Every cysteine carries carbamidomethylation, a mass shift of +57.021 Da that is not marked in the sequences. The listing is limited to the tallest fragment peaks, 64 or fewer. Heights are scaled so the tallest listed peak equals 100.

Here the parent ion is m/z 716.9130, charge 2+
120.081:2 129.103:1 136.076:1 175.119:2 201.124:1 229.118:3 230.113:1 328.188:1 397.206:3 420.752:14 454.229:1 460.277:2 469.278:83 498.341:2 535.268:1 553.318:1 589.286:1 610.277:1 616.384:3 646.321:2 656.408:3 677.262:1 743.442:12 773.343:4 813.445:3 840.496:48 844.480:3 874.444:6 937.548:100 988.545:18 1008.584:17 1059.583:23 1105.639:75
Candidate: LDVPAPPSASPLLR
Estimated probability: 0.99
Molecular formula: C65H109N17O19 | Theoretical neutral mass: 1431.8086 Da | Mass error: +2.0 ppm | Matched intensity: 82% | From protein: Fatty acyl-CoA desaturase, putative (BN1205_092570, A0A125YNX2) | Location: 725-738 | Taxon: Toxoplasma gondii | Stretches of unproven order: L1-D2, A9-S10, P11-L13
Annotation:
175.119  y1
498.341  y4
656.408  y6
743.442  y7
840.496  y8
420.752  y8++
937.548  y9
469.278  y9++
1008.584  y10
1105.639  y11
553.318  y11++
229.118  b2
328.188  b3
460.277  y9-H2O++
201.124  a2

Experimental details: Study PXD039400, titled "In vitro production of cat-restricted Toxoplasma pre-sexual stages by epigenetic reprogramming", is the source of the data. Organisms in this study: Homo sapiens and Toxoplasma gondii RH. The sample: strain: RH AP2XII-1 mAID / AP2XI-2 mAID; material: infected human foreskin fibroblast cells; genotype: AP2XII-1 and AP2XI-2 conditional double knockdown (auxin-inducible degron); treatment: indole-3-acetic acid (AP2 depletion); time: 48 h; medium: DMEM with 10% fetal bovine serum. Digest: trypsin. Data were collected on Q Exactive HF.